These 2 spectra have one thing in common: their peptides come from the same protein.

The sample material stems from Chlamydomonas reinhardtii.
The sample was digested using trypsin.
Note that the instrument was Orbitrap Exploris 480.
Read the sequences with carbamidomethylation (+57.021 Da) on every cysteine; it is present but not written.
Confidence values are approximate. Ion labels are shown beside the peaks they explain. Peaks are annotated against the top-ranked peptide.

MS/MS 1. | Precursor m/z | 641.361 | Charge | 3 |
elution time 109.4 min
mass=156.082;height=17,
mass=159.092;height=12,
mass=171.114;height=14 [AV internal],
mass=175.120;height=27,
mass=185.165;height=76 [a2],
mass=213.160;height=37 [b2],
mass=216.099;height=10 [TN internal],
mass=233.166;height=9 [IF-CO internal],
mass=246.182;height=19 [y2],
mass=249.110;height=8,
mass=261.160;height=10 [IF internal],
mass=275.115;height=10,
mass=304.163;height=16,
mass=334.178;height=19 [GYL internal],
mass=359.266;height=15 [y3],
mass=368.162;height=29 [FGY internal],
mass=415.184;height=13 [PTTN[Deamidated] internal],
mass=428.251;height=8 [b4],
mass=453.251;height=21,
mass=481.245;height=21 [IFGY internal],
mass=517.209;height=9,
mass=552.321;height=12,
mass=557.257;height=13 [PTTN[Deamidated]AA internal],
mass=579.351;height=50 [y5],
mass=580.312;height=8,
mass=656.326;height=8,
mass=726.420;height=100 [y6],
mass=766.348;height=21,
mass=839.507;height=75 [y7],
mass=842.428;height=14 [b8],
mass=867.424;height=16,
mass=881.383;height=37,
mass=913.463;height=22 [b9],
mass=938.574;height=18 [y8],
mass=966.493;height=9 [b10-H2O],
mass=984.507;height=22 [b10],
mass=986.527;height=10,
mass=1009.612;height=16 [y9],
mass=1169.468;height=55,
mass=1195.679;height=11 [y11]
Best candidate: VITNPTTN[Deamidated]AAVIFGYLVK (probable)

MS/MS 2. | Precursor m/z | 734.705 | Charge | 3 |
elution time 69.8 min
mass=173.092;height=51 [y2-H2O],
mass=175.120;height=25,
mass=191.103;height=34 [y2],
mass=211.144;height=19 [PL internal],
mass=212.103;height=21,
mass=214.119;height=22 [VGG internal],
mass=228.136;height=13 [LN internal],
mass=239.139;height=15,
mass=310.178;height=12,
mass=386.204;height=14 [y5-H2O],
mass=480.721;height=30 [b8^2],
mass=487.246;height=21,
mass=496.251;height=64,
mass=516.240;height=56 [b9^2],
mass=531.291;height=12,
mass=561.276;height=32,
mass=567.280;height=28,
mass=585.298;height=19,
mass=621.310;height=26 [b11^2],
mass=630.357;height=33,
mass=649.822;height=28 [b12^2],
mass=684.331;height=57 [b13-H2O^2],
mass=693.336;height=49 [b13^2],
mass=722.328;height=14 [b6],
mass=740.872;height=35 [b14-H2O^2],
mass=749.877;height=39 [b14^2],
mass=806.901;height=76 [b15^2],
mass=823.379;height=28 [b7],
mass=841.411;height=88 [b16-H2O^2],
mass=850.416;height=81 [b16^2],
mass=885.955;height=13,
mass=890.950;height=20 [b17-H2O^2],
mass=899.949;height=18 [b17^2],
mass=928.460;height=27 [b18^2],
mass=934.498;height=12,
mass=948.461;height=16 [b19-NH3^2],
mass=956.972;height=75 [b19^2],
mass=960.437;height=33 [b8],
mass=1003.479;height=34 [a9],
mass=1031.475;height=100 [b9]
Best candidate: RAAEYMTHAPLGSLNSVGGVAT (confident)

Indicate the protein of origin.
Photosystem II CP43 reaction center protein (psbC, P10898).

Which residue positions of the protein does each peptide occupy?
VITNPTTNAAVIFGYLVK (186-203), RAAEYMTHAPLGSLNSVGGVAT (379-400).

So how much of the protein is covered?
9% of the protein: 40 of 461 residues.